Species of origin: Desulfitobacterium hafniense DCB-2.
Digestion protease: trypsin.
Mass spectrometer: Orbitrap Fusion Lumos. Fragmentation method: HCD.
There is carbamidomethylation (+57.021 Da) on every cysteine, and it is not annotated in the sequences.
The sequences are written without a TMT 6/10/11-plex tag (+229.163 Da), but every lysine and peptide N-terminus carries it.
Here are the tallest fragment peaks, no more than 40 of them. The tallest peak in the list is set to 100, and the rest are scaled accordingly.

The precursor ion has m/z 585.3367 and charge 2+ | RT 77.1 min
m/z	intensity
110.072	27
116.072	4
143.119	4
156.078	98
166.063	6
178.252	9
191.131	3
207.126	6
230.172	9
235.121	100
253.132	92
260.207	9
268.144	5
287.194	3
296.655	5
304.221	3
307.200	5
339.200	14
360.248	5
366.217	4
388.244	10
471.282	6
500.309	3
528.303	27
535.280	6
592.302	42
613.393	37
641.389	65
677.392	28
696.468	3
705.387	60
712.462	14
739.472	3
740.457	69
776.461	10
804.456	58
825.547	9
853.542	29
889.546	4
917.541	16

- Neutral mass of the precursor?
  Mass (neutral) 1168.659 Da, computed as (m/z − 1.00728) × 2.

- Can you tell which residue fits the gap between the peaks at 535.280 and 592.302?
  A difference of 57.022 is observed; it matches glycine (G), residue mass 57.021.

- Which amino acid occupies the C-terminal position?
  Histidine (H)

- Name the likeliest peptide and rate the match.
  GTM(+15.99)GIVLPH [99%]

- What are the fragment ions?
  - y2-18, 235.121
- y1, 156.078
- y2, 253.132
- b6-64, 740.457
- b5-64, 641.389
- b5, 705.387
- b6, 804.456
- b4, 592.302
- b7-64, 853.542
- a5, 677.392
- imm(H), 110.072
- b4-64, 528.303
- b7, 917.541
- a6, 776.461
- b2, 388.244
- whole tag, 230.172
- b3, 535.280
- b3-64, 471.282
- a2, 360.248
- a7, 889.546
- y3, 366.217
- b1, 287.194

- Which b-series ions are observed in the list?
  b1, b2, b3, b4, b5, b6 and b7.

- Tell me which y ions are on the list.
  y1, y2 and y3.